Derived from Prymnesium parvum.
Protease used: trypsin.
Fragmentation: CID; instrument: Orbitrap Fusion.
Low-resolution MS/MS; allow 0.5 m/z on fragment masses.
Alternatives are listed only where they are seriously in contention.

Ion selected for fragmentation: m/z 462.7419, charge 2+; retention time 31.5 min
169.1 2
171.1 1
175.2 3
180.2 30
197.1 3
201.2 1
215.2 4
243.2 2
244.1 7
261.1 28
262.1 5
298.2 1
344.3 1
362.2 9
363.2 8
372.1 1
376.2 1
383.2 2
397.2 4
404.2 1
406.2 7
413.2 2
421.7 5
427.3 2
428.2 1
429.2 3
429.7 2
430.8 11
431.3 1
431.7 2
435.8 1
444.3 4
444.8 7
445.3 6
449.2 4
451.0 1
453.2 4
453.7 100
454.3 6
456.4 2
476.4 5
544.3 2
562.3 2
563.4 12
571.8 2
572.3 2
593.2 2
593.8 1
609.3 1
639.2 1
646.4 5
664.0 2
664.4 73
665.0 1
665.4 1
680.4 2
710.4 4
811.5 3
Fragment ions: prec-18^2 at 453.7, y6 at 664.4, b2 at 261.1, y5 at 563.4, b3 at 362.2, y3 at 363.2, y7^2 at 406.2, y4 at 476.4, y6-18 at 646.4, b4 at 449.2, y1 at 175.2, y7 at 811.5, b2-18 at 243.2
Possible peptides:
#1 LM[Oxidation]TSLTSR - very high
Theoretical neutral mass: 923.4746 Da | Mass error: -5.8 ppm | Explained intensity: 63% | Source protein: Plectin/eS10 N-terminal domain-containing protein (AB1Y20_018847, A0AB34JRI6) | Protein positions: 46-53 | Protein's organism: Prymnesium parvum | Precursor neutral mass: 923.469 Da | Order taken from the database: T6-S7